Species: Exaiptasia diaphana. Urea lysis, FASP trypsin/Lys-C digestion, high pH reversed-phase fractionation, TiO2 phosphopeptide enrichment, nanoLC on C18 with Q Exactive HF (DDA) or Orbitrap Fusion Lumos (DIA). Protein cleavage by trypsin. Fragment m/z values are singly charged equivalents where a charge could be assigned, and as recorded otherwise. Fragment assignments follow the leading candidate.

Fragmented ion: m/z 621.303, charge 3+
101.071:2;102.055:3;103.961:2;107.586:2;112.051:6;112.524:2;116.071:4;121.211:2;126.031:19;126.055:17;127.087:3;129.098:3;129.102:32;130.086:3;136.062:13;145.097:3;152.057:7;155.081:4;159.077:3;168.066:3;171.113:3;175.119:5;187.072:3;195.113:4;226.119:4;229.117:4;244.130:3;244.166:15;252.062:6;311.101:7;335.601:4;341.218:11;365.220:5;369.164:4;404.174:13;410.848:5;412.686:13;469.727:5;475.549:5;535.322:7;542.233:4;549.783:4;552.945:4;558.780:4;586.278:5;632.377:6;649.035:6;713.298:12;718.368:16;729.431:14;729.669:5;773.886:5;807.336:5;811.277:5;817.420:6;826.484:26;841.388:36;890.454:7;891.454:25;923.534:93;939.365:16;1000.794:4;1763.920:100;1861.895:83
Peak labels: 244.166: y2, 341.218: y3, 171.113: y3++, 535.322: y5, 632.377: y6, 729.431: y7, 365.220: y7++, 826.484: y8, 923.534: y9, 811.277: b7, 939.365: b8, 129.102: y1-H2O, 130.086: y1-NH3, 542.233: b5-H3PO4, 713.298: b7-H3PO4, 841.388: b8-H3PO4, 469.727: b9-H3PO4++, 1861.895: precursor
Rank 1: DRSNS[Phospho]GNKPPPPPPPPK
Certainty: 60%
Other possibilities: DRS[Phospho]NSGNKPPPPPPPPK - 40%
Protein: Uncharacterized protein (A0A913YEF8); Protein positions: 305-321